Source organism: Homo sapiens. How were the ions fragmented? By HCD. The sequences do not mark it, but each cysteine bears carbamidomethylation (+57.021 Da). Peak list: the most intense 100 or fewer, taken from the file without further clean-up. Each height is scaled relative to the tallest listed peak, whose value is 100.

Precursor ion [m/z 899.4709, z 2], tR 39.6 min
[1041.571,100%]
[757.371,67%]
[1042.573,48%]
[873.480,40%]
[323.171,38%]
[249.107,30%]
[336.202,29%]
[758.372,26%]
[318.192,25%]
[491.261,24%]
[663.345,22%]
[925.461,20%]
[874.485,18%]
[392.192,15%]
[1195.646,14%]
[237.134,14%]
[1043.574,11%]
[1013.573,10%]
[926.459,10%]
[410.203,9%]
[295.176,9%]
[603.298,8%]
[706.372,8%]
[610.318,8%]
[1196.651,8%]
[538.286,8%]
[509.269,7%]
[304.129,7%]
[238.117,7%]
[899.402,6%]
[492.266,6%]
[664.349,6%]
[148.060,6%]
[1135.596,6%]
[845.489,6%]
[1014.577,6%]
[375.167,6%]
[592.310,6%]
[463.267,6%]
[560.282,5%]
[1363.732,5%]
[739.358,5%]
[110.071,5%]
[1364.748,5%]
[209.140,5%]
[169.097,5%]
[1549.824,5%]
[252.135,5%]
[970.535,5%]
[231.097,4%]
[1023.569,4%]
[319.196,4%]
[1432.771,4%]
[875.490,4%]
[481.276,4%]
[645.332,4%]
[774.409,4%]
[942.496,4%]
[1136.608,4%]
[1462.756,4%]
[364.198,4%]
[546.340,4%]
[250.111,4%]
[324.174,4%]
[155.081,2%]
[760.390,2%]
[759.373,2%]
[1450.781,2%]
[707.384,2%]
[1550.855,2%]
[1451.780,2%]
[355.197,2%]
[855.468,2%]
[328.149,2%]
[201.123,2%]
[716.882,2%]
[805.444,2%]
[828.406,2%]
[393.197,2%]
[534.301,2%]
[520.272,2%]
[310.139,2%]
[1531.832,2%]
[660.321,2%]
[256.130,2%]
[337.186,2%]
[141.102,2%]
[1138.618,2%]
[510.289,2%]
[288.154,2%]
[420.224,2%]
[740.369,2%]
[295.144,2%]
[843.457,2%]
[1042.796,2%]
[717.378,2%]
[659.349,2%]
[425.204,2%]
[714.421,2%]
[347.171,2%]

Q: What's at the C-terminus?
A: Glutamate (E).

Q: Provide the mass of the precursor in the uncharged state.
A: 1796.927 Da [(m/z − 1.00728) × 2].

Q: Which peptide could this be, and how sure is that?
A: HVVPTEPLPAPGPASVTE
Estimated confidence: 0.99

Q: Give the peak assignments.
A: y1 at 148.060 | y2 at 249.107 | y6 at 603.298 | y7 at 660.321 | y8 at 757.371 | y9 at 828.406 | y10 at 925.461 | y12 at 1135.596 | b2 at 237.134 | b3 at 336.202 | b5 at 534.301 | b6 at 663.345 | b7 at 760.390 | b8 at 873.480 | b9 at 970.535 | b10 at 1041.571 | b11 at 1138.618 | b12 at 1195.646 | b14 at 1363.732 | b16 at 1549.824 | y2-18 at 231.097 | y8-18 at 739.358 | b3-18 at 318.192 | b6-18 at 645.332 | b8-18 at 855.468 | b10-18 at 1023.569 | b15-18^2 at 716.882 | b16-18 at 1531.832 | a2 at 209.140 | a8 at 845.489 | a10 at 1013.573 | int(PA-28) at 141.102 | int(PG) at 155.081 | int(PA) at 169.097 | int(VT) at 201.123 | int(PAS-18) at 238.117 | int(PGP) at 252.135 | int(PAS) at 256.130 | int(SVT) at 288.154 | int(PTE-18) at 310.139 | int(PAPG) at 323.171 | int(PTE) at 328.149 | int(PASV) at 355.197 | int(PGPAS) at 410.203 | int(PAPGP) at 420.224 | int(PTEP) at 425.204 | int(PAPGPA) at 491.261 | int(PGPASV) at 509.269 | int(PTEPL) at 538.286 | imm H at 110.071 | y2 M+1 at 250.111 | b3-18 M+1 at 319.196 | int(PAPG) M+1 at 324.174 | int(PAPGPA) M+1 at 492.266 | b6 M+1 at 664.349 | b15-18^2 M+1 at 717.378 | y8 M+1 at 758.372 | y8 M+2 at 759.373 | b8 M+1 at 874.485 | b8 M+2 at 875.490 | y10 M+1 at 926.459 | a10 M+1 at 1014.577 | b10 M+1 at 1042.573 | b10 M+2 at 1043.574 | y12 M+1 at 1136.608 | b12 M+1 at 1196.651

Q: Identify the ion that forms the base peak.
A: m/z 1041.571 is b10: the first 10 residues (HVVPTEPLPA), charge 1+.

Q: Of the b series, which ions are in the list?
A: b2, b3, b5, b6, b7, b8, b9, b10, b11, b12, b14 and b16.

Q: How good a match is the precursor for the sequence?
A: Compared with the calculated m/z (899.4727), the error amounts to -2.0 ppm.